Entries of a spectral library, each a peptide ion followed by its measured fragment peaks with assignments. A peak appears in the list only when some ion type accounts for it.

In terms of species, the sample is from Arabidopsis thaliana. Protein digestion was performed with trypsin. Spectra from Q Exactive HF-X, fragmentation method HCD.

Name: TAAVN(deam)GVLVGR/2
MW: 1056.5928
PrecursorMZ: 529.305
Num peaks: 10
112.087 14 Imm-R-NH3
145.097 20 a2
158.093 22 y1-NH3
173.092 34 b2
175.119 100 y1
244.128 23 b3
600.382 16 y6
715.414 33 y7
814.487 20 y8
885.518 7 y9
Estimated confidence: 98%

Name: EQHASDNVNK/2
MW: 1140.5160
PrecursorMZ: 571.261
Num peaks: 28
101.071 4 Imm-Q
102.055 15 a1
110.071 100 Imm-H
129.102 72 y1-H2O
130.086 13 y1-NH3
147.112 23 y1
240.098 7 b2-H2O
243.145 5 y2-H2O
244.129 11 y2-NH3
261.156 25 y2
377.155 18 b3-H2O
395.165 12 b3
411.162 5 internal-HASD
442.713 17 y8 2+
448.193 8 b4-H2O
466.206 5 b4
474.269 7 y4
498.231 4 y9-NH3 2+
553.234 4 b5
562.256 9 precursor-H2O 2+
650.249 6 b6-H2O
658.312 5 y6-H2O
676.330 11 y6
747.369 15 y7
764.296 11 b7-H2O
782.315 6 b7
863.358 4 b8-H2O
884.415 10 y8
Estimated confidence: 90%

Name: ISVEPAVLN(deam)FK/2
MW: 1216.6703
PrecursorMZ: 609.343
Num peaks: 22
102.055 20 Imm-E
120.081 22 Imm-F
129.102 54 y1-H2O
130.086 25 y1-NH3
147.113 57 y1
173.128 25 a2
183.113 18 b2-H2O
201.123 58 b2
268.166 18 internal-PAV
276.171 9 y2-H2O
280.130 9 internal-EPA-H2O
282.181 31 b3-H2O
294.181 87 y2
298.140 10 internal-EPA
300.192 25 b3
316.151 9 internal-SVE
392.181 17 y3-NH3
395.229 100 y7 2+
409.206 21 y3
496.279 36 internal-PAVLN(deam)
522.297 16 y4
789.442 37 y7
Estimated confidence: 99%

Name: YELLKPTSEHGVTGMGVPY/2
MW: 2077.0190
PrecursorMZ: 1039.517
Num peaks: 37
110.072 7 Imm-H
136.076 22 Imm-Y
171.112 6 internal-PT-CO
182.081 2 y1
199.108 2 internal-PT
199.180 3 internal-LL-CO
215.139 2 internal-EL-CO
227.175 2 internal-LL
242.186 10 internal-LK
243.133 2 internal-EL
265.118 11 a2
279.133 100 y2
293.113 59 b2
315.167 2 internal-GVTG
356.219 3 internal-ELL
378.203 2 y3
406.196 52 b3
491.286 6 a4
519.281 8 b4
552.240 3 internal-PTSEH
599.807 2 b10 2+
609.260 3 internal-PTSEHG
628.320 11 b11 2+
677.851 5 b12 2+
719.370 4 b13-H2O 2+
728.377 3 b13 2+
747.886 4 b14-H2O 2+
756.888 8 b14 2+
822.409 4 b15 2+
836.920 1 y16 2+
837.426 3 y16 2+ isotope
841.913 3 b16-H2O 2+
850.920 14 b16 2+
900.456 3 b17 2+
1354.698 2 b12
1431.648 3 y14
1799.916 2 b17
Estimated confidence: 99%